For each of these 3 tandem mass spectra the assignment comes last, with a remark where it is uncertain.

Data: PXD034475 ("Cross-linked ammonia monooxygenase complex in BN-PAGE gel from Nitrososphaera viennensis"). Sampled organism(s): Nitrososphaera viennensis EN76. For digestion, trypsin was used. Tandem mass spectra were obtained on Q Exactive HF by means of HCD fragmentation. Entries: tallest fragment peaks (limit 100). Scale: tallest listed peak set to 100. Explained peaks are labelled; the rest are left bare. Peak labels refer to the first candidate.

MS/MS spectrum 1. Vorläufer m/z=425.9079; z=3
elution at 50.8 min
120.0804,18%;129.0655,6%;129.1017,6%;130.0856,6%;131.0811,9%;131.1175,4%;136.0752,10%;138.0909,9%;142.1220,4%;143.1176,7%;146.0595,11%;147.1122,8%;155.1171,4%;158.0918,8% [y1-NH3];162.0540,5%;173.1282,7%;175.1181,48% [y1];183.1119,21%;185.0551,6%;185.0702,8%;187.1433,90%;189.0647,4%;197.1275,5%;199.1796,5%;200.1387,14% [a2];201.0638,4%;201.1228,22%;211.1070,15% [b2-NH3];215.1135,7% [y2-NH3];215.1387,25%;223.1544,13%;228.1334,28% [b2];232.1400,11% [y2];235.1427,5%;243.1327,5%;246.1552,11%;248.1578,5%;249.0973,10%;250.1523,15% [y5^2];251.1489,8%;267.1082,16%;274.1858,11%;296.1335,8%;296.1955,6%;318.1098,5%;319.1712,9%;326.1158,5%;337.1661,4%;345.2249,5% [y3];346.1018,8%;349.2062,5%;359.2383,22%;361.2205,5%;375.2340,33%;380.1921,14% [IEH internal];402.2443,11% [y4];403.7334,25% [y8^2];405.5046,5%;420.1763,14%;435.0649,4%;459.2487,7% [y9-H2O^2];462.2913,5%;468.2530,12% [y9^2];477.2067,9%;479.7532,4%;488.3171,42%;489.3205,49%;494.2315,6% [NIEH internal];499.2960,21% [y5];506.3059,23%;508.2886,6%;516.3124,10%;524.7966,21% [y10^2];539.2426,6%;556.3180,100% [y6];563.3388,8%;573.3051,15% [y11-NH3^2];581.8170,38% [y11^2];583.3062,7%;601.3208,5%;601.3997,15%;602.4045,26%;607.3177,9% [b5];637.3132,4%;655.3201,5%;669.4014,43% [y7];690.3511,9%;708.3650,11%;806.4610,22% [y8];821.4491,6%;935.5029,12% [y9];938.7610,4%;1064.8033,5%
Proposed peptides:
1. LNIEHIGPGLGR 99%
Elemental formula: C56H94N18O16; Precursor mass error: -6.0 ppm; Order not fixed by the main ion series: none

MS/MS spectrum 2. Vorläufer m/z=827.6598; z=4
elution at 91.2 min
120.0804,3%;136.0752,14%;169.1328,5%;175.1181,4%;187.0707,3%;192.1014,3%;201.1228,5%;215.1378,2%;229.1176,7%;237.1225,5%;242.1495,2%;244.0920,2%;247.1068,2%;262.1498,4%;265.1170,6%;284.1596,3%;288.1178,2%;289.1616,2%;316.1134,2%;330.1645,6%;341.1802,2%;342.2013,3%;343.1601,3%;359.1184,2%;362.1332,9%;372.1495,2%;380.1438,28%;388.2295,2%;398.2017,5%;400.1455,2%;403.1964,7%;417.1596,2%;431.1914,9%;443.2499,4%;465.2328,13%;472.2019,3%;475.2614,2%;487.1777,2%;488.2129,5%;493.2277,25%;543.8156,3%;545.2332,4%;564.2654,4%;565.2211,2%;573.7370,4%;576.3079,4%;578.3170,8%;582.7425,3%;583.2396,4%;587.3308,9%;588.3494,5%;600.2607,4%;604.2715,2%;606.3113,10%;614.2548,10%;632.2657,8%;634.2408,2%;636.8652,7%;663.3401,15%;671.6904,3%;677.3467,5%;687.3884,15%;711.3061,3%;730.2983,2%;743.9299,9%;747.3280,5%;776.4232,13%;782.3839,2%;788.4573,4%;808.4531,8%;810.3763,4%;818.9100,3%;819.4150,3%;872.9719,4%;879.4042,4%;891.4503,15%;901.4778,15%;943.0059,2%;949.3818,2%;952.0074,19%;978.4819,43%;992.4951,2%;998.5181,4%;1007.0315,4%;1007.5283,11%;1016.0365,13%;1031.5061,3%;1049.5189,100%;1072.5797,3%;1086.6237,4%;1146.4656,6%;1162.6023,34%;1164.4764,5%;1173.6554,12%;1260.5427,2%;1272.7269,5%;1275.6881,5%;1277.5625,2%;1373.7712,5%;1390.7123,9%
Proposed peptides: not identified

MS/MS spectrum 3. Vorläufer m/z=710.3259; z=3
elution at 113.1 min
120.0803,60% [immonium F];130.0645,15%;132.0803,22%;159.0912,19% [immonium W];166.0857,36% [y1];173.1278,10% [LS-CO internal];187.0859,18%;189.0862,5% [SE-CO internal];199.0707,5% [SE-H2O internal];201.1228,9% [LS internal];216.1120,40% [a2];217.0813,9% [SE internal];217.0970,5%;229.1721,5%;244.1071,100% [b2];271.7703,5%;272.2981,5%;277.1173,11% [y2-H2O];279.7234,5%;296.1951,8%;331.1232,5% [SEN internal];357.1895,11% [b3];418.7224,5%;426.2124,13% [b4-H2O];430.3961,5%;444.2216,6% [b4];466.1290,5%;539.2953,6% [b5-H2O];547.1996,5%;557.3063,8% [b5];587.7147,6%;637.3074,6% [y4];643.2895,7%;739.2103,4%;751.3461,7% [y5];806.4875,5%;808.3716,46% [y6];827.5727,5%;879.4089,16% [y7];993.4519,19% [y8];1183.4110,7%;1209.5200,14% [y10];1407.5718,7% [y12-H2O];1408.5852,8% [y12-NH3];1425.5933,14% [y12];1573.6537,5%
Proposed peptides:
1. GWLSLFSESENAGNRWEF 99%
Elemental formula: C97H133N25O30; Precursor mass error: -4.3 ppm; Order not fixed by the main ion series: G1-W2, S7-E8, S9-E10, R15-E17